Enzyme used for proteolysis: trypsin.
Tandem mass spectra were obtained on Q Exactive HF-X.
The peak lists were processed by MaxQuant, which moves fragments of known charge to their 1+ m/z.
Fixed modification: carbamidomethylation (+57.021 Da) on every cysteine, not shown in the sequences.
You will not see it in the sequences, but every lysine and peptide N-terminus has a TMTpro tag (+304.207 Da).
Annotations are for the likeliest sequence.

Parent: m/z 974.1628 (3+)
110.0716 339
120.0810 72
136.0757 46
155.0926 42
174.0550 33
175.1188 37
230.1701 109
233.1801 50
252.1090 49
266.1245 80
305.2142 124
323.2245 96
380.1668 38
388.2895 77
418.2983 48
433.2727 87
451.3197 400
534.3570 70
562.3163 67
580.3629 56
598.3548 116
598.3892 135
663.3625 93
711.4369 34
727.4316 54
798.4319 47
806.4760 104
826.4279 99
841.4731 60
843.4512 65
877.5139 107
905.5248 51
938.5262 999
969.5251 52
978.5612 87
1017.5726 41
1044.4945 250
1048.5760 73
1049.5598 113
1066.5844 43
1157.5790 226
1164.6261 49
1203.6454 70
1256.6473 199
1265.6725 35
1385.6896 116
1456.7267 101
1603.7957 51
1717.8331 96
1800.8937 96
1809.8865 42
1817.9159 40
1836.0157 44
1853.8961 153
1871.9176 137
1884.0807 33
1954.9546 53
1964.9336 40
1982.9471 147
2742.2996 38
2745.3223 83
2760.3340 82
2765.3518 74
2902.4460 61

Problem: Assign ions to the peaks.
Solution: y1 at 451.3197 | y2 at 598.3892 | y3 at 727.4316 | y4 at 841.4731 | y5 at 938.5262 | y6 at 1066.5844 | y7 at 1203.6454 | b1 at 433.2727 | b2 at 562.3163 | b3 at 663.3625 | b4 at 826.4279 | b5 at 1044.4945 | b6 at 1157.5790 | b7 at 1256.6473 | b8 at 1385.6896 | b9 at 1456.7267 | b10 at 1603.7957 | b11 at 1717.8331 | b13 at 1982.9471 | y6-H2O at 1048.5760 | y6-NH3 at 1049.5598 | b13-H2O at 1964.9336 | a4 at 798.4319 | a13 at 1954.9546 | int(NH) at 252.1090 | int(HQ) at 266.1245 | int(NHQ) at 380.1668 | Imm-H at 110.0716 | Imm-F at 120.0810 | Imm-Y at 136.0757 | cleaved tag at 305.2142

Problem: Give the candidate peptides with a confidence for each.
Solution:
- QETYW[+31.9898]LVEAFNHQPNEFK, high, 90%

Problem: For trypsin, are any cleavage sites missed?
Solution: None present.